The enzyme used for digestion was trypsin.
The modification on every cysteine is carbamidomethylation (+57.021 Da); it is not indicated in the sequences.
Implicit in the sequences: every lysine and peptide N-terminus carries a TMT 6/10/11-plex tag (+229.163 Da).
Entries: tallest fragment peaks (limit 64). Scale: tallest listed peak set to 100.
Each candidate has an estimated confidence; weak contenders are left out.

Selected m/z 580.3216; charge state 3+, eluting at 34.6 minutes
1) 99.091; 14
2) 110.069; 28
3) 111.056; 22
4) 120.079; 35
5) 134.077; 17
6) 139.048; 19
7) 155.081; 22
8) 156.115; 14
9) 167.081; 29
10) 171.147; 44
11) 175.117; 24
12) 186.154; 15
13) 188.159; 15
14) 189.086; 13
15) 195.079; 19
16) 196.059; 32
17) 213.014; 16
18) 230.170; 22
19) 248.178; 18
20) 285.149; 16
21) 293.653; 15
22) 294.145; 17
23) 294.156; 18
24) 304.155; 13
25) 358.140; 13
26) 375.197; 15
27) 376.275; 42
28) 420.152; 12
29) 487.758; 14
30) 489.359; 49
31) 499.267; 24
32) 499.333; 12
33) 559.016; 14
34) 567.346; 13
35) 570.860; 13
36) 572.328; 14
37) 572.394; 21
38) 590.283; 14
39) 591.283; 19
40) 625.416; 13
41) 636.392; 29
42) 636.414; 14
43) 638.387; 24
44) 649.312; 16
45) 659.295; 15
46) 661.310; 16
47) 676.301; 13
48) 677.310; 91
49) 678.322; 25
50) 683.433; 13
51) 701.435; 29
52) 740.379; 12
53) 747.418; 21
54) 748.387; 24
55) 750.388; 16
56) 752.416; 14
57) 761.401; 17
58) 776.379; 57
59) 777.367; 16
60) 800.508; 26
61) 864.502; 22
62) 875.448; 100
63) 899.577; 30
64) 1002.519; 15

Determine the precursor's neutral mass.
Applying (m/z − 1.00728) × 3 yields 1737.943 Da.

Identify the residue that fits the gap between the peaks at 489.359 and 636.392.
The residue mass of methionine (M) with oxidation is 147.035, which matches the gap of 147.033.

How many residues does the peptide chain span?
11 residues in total.

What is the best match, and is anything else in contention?
EACSVVVEM(+15.99)IK (confident)

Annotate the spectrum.
whole tag: 230.170
y1: 376.275
y2: 489.359
y3-CH4SO: 572.394
b3: 590.283
y3: 636.392
a4: 649.312
b4-H2O: 659.295
b4: 677.310
y4-CH4SO: 701.435
y4-H2O: 747.418
a5: 748.387
b5: 776.379
y5-CH4SO: 800.508
y5: 864.502
b6: 875.448
y6-CH4SO: 899.577

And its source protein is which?
RuvB-like helicase (HaLaN_04814, A0A699YK38, Haematococcus lacustris), residues 13 to 23; the same sequence is also encoded elsewhere (other genes: 1).

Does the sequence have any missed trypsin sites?
It has none.

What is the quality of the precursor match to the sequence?
The calculated value is m/z 580.3210, and the resulting error is +1.1 ppm.